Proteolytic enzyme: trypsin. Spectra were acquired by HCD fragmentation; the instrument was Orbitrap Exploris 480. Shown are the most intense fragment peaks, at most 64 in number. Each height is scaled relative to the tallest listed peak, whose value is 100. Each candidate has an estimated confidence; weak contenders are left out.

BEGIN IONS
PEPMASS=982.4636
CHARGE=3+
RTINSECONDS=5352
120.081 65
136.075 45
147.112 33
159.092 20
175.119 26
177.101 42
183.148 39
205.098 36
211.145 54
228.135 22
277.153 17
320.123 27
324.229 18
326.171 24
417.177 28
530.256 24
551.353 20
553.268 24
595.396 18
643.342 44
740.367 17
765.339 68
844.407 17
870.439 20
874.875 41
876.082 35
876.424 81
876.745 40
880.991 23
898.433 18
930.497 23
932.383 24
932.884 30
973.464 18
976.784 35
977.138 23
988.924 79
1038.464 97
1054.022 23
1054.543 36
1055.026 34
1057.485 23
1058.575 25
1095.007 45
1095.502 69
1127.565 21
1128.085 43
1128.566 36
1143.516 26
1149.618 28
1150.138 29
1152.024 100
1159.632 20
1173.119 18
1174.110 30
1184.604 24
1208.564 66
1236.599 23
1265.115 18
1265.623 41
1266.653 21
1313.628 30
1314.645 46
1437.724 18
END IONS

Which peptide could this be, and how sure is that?
GFDPLLNLVLDGTMEYMRDPDDQYK
ID confidence: 0.99

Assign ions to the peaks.
y1 at 147.11 | y4 at 553.27 | y6 at 765.34 | y14^2+ at 874.88 | y15^2+ at 932.38 | y16^2+ at 988.92 | y17^2+ at 1038.46 | y18^2+ at 1095.01 | y19^2+ at 1152.02 | y20^2+ at 1208.56 | y21^2+ at 1265.12 | y22^2+ at 1313.63 | b2 at 205.10 | b3 at 320.12 | b4 at 417.18 | b5 at 530.26 | b6 at 643.34 | y19-17^2+ at 1143.52 | b7-17 at 740.37 | a2 at 177.10 | parent-17^3+ at 976.78 | internal-PL-28 at 183.15 | internal-PL at 211.15 | internal-LN at 228.14 | internal-PLL at 324.23 | internal-DPL at 326.17 | internal-PLLNL at 551.35 | F immonium at 120.08 | Y immonium at 136.08 | y15^2+ iso1 at 932.88 | y18^2+ iso1 at 1095.50 | y21^2+ iso1 at 1265.62

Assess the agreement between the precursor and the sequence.
Calculated m/z: 982.4614; error: +2.3 ppm.

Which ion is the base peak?
The peak at m/z 1152.024 belongs to y19^2+, i.e. the last 19 residues (NLVLDGTMEYMRDPDDQYK), charge 2+.